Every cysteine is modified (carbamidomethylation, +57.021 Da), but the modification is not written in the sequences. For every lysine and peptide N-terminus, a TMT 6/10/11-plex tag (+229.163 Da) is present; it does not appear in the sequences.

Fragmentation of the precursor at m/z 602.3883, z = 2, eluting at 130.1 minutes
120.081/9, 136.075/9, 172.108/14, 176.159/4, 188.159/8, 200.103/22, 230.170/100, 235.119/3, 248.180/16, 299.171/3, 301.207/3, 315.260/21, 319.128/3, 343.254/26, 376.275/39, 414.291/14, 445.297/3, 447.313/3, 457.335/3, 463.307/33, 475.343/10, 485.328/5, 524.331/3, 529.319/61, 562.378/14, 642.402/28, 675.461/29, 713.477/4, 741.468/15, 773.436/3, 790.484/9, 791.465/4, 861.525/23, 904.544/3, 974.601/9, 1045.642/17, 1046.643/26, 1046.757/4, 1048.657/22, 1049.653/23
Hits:
#1 IADLVSK 99%
PTMs: only the fixed ones
Formula: C49[13C]8H100N10[15N]2O15
Theoretical neutral mass: 1202.7640 Da
Error: -1.6 ppm
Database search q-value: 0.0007
From protein: General transcription and DNA repair factor IIH helicase subunit XPD (ERCC2, P18074)
Location: 217-223
Organism: Homo sapiens
Measured neutral mass: 1202.762 Da
Interpreted peaks:
- 376.275: y1
- 463.307: y2
- 562.378: y3
- 675.461: y4
- 790.484: y5
- 861.525: y6
- 343.254: b1
- 414.291: b2
- 529.319: b3
- 642.402: b4
- 741.468: b5
- 445.297: y2-H2O
- 315.260: a1
- 713.477: a5
- 230.170: whole tag

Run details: Sample species: Homo sapiens. Protease for the digest: trypsin. MS instrument: Q Exactive | fragmentation: HCD.